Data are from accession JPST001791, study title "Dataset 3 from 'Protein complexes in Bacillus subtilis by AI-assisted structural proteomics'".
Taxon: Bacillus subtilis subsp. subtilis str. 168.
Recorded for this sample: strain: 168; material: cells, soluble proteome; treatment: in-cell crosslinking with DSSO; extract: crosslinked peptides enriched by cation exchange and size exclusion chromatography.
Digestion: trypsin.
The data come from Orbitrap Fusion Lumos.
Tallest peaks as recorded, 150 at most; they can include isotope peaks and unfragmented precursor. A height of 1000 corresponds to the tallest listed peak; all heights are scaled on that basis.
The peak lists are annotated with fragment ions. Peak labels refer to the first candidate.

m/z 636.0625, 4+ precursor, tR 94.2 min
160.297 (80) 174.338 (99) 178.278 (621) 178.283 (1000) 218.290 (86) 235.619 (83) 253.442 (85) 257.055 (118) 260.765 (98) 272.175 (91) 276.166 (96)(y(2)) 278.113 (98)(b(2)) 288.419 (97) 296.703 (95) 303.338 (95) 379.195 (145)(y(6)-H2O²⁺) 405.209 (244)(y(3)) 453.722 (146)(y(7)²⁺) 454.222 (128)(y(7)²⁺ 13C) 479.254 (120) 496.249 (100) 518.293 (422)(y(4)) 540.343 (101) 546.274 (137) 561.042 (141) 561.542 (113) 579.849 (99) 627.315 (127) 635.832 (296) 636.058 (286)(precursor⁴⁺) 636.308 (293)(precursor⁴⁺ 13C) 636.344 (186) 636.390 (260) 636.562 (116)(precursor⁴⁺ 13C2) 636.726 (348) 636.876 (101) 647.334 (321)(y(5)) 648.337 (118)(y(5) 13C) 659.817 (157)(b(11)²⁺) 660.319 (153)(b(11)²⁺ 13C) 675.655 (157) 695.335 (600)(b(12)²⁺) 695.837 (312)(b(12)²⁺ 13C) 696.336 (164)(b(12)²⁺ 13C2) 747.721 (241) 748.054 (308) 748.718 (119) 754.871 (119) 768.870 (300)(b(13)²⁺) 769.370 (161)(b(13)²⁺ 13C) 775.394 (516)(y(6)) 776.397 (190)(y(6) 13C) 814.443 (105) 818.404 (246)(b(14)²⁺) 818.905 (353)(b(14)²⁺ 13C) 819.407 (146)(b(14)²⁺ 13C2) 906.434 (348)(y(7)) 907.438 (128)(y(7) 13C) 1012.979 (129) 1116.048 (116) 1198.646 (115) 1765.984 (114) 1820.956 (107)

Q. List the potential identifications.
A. YNDIREGDILEAFVMQEIERT
How sure: 0.99
Also possible: none found